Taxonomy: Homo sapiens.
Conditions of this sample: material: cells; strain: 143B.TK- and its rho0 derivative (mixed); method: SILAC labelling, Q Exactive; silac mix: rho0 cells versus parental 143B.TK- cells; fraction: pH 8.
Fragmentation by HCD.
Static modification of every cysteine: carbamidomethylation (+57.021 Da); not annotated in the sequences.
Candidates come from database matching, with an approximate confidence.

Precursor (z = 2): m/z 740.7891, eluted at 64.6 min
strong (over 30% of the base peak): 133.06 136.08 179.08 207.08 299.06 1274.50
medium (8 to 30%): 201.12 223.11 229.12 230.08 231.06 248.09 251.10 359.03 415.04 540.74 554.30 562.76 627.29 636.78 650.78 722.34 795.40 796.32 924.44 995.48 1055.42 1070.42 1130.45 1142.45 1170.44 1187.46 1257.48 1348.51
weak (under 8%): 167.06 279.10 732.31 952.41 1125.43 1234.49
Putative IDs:
- (carb)-YSGGNYRDNYDN	high, 99%
Elemental formula: C61H81N19O25
Theoretical neutral mass: 1479.5651 Da
Precursor mass error: -1.0 ppm
Share of listed intensity explained: 64%
Backbone bonds with an ion: 7 of 11
Protein: RNA-binding protein 3 (RBM3, P98179)
Taxon: Homo sapiens
Measured neutral mass: 1479.564 Da
Assigned peaks:
133.06,y1
248.09,y2
796.32,y6
1130.45,y9
1187.46,y10
1274.50,y11
207.08,b1
1070.42,b9
1348.51,b11
230.08,y2-H2O
231.06,y2-NH3
1055.42,y8-H2O
1170.44,y10-NH3
1257.48,y11-NH3
179.08,a1
251.10,int YD-CO
279.10,int YD
136.08,immonium Y